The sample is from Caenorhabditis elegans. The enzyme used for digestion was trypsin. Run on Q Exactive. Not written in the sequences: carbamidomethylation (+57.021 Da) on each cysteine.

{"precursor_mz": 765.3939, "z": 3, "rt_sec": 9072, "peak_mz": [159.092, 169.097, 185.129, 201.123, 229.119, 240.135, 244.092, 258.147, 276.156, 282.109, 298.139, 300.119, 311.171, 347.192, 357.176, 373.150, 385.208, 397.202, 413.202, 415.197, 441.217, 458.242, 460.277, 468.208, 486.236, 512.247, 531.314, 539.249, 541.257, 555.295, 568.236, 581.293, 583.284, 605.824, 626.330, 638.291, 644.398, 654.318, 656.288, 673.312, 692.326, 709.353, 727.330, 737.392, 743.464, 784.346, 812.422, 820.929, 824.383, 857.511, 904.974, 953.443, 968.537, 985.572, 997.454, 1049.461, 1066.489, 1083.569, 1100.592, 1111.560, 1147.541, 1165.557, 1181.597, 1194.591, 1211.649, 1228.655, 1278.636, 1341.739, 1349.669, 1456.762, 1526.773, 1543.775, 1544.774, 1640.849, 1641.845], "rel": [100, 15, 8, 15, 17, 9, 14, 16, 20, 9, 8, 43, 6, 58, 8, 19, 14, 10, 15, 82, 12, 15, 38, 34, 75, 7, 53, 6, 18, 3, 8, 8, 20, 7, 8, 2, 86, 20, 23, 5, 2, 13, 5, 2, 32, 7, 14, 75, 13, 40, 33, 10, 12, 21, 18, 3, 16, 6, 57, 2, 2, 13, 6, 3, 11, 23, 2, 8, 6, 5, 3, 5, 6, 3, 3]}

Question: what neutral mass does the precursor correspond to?
In daltons, 2293.160, from (m/z − 1.00728) × 3.

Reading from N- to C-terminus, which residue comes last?
Lysine, written K.

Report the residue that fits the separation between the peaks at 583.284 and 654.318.
Measured gap 71.034 versus residue mass 71.037: a match to alanine (A).

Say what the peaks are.
  276.156 y2
  347.192 y3
  460.277 y4
  531.314 y5
  644.398 y6
  743.464 y7
  857.511 y8
  985.572 y9
  1100.592 y10
  1228.655 y11
  1341.739 y12
  1456.762 y13
  1640.849 y15
  820.929 y15²⁺
  904.974 y17²⁺
  229.119 b2
  415.197 b3
  486.236 b4
  583.284 b5
  654.318 b6
  953.443 b9
  258.147 y2-H2O
  968.537 y9-NH3
  1083.569 y10-NH3
  605.824 y11-H2O²⁺
  1526.773 y14-NH3
  812.422 y15-NH3²⁺
  201.123 a2
  458.242 a4
  555.295 a5
  626.330 a6
  169.097 int AP
  185.129 int LA
  240.135 int APA
  244.092 int QD
  282.109 int PSD-H2O
  300.119 int PSD
  357.176 int DLQ
  373.150 int DWA
  385.208 int ALAE
  413.202 int PSDL
  468.208 int PAPSD
  581.293 int PAPSDL
  656.288 int PSDLQD
  159.092 imm W
  1641.845 y15+i

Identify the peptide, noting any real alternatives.
LDWAPAPSDLQDQNVLALAEK, 0.99

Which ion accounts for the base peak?
Peak at m/z 159.092, assigned imm W: the immonium ion of tryptophan.

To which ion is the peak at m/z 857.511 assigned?
The peak at m/z 857.511 is y8: the last 8 residues (NVLALAEK), charge 1+.